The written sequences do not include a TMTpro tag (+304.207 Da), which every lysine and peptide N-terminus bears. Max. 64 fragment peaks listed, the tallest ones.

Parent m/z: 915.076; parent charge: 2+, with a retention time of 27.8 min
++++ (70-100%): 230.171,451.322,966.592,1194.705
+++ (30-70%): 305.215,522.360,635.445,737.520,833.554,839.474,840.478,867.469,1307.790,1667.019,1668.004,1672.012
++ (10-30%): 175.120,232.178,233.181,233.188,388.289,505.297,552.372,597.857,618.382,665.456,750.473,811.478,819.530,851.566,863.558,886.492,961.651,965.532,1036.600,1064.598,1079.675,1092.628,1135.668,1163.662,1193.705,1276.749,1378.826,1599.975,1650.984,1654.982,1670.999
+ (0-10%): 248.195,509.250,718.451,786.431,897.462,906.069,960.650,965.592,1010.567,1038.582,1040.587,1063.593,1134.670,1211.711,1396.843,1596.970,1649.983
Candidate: KNDIDIAK - 50%; KNDIDLAK - 50%
These differ only by I and L, which have the same mass.
Assigned peaks, taking the likeliest candidate: 305.215 is tag ion; 451.322 is y1; 522.360 is y2; 597.857 is b5²⁺; 635.445 is y3; 737.520 is b1; 750.473 is y4; 833.554 is b2-H2O; 851.566 is b2; 863.558 is y5; 906.069 is precursor-H2O²⁺; 966.592 is b3; 1079.675 is b4; 1092.628 is y7; 1194.705 is b5; 1307.790 is b6; 1378.826 is b7

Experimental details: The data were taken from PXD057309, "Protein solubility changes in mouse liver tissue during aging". The material is from Mus musculus. Enzyme used for proteolysis: trypsin. The spectra come from Orbitrap Exploris 480, and fragmentation was by HCD.